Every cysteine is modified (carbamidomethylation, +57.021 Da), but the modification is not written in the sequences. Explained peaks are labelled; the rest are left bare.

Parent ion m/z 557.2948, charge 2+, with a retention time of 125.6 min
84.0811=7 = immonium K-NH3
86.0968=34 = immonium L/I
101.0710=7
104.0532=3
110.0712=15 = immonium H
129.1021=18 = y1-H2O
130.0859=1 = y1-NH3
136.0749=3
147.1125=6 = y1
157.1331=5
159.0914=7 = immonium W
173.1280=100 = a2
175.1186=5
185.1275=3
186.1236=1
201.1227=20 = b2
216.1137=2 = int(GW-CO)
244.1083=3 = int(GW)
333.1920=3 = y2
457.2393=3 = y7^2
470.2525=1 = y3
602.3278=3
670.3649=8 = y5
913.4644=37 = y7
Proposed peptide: TVGWISHWK
ID confidence: high
Calculated mass: 1112.5767 Da
Mass error: -1.5 ppm
Share of listed intensity explained: 90%
Bond coverage: 5 of 8
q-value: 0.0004
Taxon: Pseudomonas putida
Residues the ladder does not order: T1-V2, G3-W4, I5-S6

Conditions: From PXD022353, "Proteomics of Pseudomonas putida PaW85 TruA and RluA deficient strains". The specimen is from Pseudomonas putida KT2440. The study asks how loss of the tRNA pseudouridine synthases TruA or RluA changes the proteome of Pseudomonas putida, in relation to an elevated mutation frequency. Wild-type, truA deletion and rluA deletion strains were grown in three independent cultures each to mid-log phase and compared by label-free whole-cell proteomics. Recorded for this sample: strain: PaW85 (KT2440 isogenic); material: whole cells; genotype: wild type; medium: M9 glucose + casamino acids; time: mid-log phase. Peptides were generated by digestion with trypsin. Instrument = LTQ Orbitrap XL.